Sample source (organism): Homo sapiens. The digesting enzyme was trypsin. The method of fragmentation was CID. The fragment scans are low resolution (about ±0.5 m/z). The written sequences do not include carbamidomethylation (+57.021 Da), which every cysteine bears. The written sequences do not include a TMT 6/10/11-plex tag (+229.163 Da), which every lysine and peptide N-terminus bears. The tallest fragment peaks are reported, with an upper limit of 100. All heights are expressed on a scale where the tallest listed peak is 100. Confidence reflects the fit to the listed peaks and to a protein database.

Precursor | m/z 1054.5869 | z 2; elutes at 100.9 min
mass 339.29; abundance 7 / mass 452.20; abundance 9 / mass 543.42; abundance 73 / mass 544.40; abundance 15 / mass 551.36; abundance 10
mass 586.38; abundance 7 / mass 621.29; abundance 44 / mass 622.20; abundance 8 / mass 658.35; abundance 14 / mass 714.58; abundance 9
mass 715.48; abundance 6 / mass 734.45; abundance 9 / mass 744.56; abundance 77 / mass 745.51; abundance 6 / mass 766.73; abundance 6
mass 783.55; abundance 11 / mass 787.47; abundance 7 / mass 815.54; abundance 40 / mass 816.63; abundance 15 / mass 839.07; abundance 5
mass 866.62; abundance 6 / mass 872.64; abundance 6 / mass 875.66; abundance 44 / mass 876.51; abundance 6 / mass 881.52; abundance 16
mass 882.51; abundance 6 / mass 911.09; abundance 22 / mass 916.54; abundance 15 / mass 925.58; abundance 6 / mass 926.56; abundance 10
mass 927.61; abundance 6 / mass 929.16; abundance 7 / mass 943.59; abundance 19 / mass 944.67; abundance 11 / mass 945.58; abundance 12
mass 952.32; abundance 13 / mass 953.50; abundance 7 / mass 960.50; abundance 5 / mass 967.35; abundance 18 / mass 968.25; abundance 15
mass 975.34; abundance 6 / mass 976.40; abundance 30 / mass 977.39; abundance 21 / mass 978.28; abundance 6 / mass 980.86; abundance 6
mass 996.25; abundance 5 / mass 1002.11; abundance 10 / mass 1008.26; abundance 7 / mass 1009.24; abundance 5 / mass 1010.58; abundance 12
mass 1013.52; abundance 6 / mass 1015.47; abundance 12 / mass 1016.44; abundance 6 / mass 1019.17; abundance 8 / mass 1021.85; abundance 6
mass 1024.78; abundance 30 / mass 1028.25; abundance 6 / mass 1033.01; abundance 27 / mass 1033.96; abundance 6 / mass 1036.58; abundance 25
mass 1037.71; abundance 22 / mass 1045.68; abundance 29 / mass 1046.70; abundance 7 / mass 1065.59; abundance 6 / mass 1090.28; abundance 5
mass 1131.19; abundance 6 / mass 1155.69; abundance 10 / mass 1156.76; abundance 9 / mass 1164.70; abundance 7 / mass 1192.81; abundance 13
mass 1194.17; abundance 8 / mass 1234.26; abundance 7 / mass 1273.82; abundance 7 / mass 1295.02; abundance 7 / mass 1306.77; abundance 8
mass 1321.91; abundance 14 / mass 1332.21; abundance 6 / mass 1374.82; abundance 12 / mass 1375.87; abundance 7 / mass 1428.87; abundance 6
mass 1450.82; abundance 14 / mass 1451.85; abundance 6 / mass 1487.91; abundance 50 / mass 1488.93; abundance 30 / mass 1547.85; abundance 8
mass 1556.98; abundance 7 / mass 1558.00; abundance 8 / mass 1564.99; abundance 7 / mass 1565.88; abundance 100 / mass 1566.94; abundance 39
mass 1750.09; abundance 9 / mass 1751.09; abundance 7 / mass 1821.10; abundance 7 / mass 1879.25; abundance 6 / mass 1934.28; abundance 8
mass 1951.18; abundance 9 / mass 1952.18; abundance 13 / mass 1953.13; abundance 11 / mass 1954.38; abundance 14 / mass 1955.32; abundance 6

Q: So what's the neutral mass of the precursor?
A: Computed: 2107.159 Da. Method: (m/z − 1.00728) × 2.

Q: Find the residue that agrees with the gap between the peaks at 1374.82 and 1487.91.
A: A gap of 113.09 fits leucine or isoleucine (L/I), residue mass 113.08.

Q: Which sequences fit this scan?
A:
#1 EFDLTKEEDLAALR (confidence 0.99)

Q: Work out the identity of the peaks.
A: 543.42: y5+, 544.40: y5+ 13C, 621.29: b3+, 622.20: b3+ 13C, 658.35: y6+, 734.45: b4+, 744.56: y11++, 783.55: b9++, 787.47: y7+, 875.66: y13++ or b11++, 911.09: b12++, 916.54: y8+, 1045.68: p-H2O++, 1164.70: a6+, 1192.81: b6+, 1273.82: y9+, 1321.91: b7+, 1374.82: y10+, 1375.87: y10+ 13C, 1450.82: b8+, 1451.85: b8+ 13C, 1487.91: y11+, 1488.93: y11+ 13C, 1547.85: b9-H2O+, 1565.88: b9+, 1566.94: b9+ 13C, 1750.09: y13+, 1751.09: y13+ 13C, 1821.10: b12+

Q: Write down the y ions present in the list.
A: y5, y6, y7, y8, y9, y10, y11 and y13.

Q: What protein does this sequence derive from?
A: Dynamin-like GTPase OPA1, mitochondrial (OPA1, O60313), residues 347 to 360.

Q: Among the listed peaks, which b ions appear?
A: b3, b4, b6, b7, b8, b9 and b12.

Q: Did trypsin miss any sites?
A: 1 found, after K6.